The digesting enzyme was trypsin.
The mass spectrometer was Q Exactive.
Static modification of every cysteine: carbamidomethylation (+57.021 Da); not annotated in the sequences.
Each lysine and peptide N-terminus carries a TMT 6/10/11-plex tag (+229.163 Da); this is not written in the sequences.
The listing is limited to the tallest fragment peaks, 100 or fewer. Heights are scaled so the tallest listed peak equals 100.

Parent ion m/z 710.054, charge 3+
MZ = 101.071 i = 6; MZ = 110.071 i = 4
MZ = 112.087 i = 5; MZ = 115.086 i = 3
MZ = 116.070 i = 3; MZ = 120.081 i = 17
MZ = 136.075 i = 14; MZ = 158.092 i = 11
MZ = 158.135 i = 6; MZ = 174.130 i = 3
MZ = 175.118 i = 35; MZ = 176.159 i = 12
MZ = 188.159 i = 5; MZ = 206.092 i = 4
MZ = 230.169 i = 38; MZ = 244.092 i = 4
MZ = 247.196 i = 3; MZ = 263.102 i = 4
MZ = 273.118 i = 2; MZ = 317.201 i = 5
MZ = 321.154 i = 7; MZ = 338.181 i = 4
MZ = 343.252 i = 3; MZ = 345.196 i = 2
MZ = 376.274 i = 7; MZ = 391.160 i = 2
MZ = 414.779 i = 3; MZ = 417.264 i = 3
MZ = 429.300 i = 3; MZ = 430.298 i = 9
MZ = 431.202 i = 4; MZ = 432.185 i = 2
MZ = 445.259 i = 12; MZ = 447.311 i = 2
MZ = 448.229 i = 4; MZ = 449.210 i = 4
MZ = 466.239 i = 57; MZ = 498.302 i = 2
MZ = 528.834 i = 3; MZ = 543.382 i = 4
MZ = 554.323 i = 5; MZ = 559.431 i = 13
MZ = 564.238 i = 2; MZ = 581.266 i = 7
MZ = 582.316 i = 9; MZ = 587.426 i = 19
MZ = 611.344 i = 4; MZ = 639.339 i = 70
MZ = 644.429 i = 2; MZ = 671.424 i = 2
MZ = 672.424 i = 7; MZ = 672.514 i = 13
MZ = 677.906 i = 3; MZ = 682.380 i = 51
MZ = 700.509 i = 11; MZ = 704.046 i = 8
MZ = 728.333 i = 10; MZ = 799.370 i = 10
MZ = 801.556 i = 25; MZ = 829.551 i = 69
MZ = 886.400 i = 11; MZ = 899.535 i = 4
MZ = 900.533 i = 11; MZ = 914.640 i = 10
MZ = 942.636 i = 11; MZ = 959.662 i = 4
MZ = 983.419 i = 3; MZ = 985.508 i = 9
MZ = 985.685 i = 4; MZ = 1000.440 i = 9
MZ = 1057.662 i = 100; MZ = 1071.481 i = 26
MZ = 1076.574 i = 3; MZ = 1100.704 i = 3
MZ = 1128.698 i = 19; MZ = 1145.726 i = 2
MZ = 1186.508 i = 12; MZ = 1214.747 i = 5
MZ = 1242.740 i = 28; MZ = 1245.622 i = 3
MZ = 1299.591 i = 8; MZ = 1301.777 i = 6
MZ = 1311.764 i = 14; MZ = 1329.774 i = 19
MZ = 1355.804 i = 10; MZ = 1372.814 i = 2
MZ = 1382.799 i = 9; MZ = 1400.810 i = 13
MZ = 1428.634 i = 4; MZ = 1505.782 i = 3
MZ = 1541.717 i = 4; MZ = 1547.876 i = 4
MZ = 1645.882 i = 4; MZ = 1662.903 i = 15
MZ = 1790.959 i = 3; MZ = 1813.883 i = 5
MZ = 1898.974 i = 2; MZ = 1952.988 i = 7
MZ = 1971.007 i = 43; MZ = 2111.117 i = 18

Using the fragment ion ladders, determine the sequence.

Precursor (3+) at m/z 710.054: neutral mass 2127.140 Da.

The y series goes from the C-terminus, and its starting value is water plus a proton (19.018):
y1 175.118: +156.100 = R
y2 338.181: +163.063 = Y
y3 466.239: +128.058 = Q
y4 581.266: +115.027 = D
y5 728.333: +147.067 = F
y6 799.370: +71.037 = A
y7 886.400: +87.030 = S
y8 1000.440: +114.040 = N
y9 1071.481: +71.041 = A
y10 1186.508: +115.027 = D
y11 1299.591: +113.083 = L/I
y12 1428.634: +129.043 = E
y13 1541.717: +113.083 = L/I
How far from the last y ion to MH+? 586.43 = K(+229.16) with the terminal +229.16

b ions, from the N-terminus, starting at a proton (1.007):
b1 587.426: +586.419 = K(+229.16) with the terminal +229.16
b2 700.509: +113.083 = L/I
b3 829.551: +129.042 = E
b4 942.636: +113.085 = L/I
b5 1057.662: +115.026 = D
b6 1128.698: +71.036 = A
b7 1242.740: +114.042 = N
b8 1329.774: +87.034 = S
b9 1400.810: +71.036 = A
b10 1547.876: +147.066 = F
b11 1662.903: +115.027 = D
b12 1790.959: +128.056 = Q
The whole peptide (MH+ - H2O) lies 319.18 above the last b ion, matching a gap that could be R + Y

KLEIDANSAFDQYR, calculated mass 2127.137 Da, is the peptide that was matched. Telling L from I takes more than these masses.

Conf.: 99%
Marked peaks:
- 101.071: immonium Q
- 112.087: immonium R-NH3
- 120.081: immonium F
- 136.075: immonium Y
- 158.092: y1-NH3
- 175.118: y1
- 230.169: tag ion
- 244.092: internal DQ
- 263.102: internal FD
- 273.118: internal ANS
- 321.154: y2-NH3
- 338.181: y2
- 391.160: internal FDQ
- 448.229: y3-H2O
- 449.210: y3-NH3
- 466.239: y3
- 559.431: a1
- 564.238: y4-NH3
- 581.266: y4
- 587.426: b1
- 672.514: a2
- 700.509: b2
- 704.046: precursor-H2O^3
- 728.333: y5
- 799.370: y6
- 801.556: a3
- 829.551: b3
- 886.400: y7
- 914.640: a4
- 942.636: b4
- 983.419: y8-NH3
- 1000.440: y8
- 1057.662: b5
- 1071.481: y9
- 1100.704: a6
- 1128.698: b6
- 1186.508: y10
- 1214.747: a7
- 1242.740: b7
- 1299.591: y11
- 1301.777: a8
- 1311.764: b8-H2O
- 1329.774: b8
- 1372.814: a9
- 1382.799: b9-H2O
- 1400.810: b9
- 1428.634: y12
- 1541.717: y13
- 1547.876: b10
- 1645.882: b11-NH3
- 1662.903: b11
- 1790.959: b12